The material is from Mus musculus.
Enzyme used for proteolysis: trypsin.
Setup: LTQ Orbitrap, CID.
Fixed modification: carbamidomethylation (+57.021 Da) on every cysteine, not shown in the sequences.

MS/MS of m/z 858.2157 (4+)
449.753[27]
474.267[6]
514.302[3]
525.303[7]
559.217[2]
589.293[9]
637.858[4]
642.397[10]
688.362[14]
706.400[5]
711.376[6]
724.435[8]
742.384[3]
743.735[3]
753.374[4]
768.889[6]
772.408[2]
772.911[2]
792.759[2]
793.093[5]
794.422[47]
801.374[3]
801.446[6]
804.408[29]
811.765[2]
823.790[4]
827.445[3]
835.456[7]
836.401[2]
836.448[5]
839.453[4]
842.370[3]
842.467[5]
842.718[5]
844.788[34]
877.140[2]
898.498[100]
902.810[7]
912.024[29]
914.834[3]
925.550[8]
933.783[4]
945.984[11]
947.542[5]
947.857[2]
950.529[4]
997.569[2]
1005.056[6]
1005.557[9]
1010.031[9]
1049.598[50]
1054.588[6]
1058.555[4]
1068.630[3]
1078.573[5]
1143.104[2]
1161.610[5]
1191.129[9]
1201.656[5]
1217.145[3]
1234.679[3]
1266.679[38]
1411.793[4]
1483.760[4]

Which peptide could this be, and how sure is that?
* KKPIQEPEVPQM[Oxidation]DAPSVKPIFGVPLVDAVER 99%

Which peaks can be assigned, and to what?
y8^2 = 449.753, y4 = 474.267, internal PIFGV = 514.302, b9^2 = 525.303, internal PQM[Oxidation]DA = 559.217, y5 = 589.293, b11^2 = 637.858, y6 = 688.362, y13^2 = 706.400, b12^2 = 711.376, b6 = 724.435, b20^3 = 743.735, b13^2 = 768.889, b21^3 = 792.759, b21^3+i = 793.093, y22^3 = 794.422, y7 = 801.446, b14^2 = 804.408, b22^3 = 811.765, y23^3 = 827.445, b23^3 = 844.788, b24^3 = 877.140, y8 = 898.498, y25^3 = 902.810, y17^2 = 912.024, b25^3 = 914.834, b17^2 = 945.984, y18^2 = 947.542, b26^3 = 947.857, b8 = 950.529, y9 = 997.569, y19^2 = 1005.056, y19^2+i = 1005.557, b18^2 = 1010.031, b9 = 1049.598, y10 = 1054.588, b19^2 = 1058.555, y20^2 = 1078.573, y22^2 = 1191.129, y11 = 1201.656, b22^2 = 1217.145, b23^2 = 1266.679, y13 = 1411.793

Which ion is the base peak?
mz=898.498; ion=y8; description=the last 8 residues (PLVDAVER), charge 1+